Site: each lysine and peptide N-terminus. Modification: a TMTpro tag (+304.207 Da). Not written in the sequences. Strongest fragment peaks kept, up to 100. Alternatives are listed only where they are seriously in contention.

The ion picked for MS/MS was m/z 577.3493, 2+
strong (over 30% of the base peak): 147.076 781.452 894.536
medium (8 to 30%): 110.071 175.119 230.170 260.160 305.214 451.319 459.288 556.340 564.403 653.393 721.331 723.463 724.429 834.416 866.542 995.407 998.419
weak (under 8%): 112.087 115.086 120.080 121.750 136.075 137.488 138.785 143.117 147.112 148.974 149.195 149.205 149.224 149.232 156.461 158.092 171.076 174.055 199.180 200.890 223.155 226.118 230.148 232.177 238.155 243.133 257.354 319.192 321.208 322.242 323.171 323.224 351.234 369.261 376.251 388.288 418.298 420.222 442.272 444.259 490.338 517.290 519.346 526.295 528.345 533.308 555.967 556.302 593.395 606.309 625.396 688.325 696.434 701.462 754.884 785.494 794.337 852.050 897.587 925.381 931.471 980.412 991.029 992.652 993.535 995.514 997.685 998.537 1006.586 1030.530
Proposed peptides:
1. GPPPAGLLQ, 99%
Modifications: only the fixed ones
Molecular formula: C47[13C]7H89N11[15N]2O14
Calculated monoisotopic mass: 1152.6827 Da
Matched intensity: 49%
Backbone bonds with an ion: 7 of 8
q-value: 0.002
Precursor neutral mass: 1152.684 Da
Matched peaks: y1 = 147.076, internal PAG = 226.118, y2-NH3 = 243.133, y2 = 260.160, tag ion = 305.214, internal PPAG = 323.171, internal PPPAG = 420.222, b2 = 459.288, a3 = 528.345, internal PPPAGL = 533.308, b3 = 556.340, a4 = 625.396, b4 = 653.393, a5 = 696.434, b5 = 724.429, b6 = 781.452, a7 = 866.542, b7 = 894.536

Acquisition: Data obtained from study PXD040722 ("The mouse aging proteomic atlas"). The sample is from Mus musculus. Proteolytic enzyme: trypsin. Measured on Orbitrap Fusion Lumos.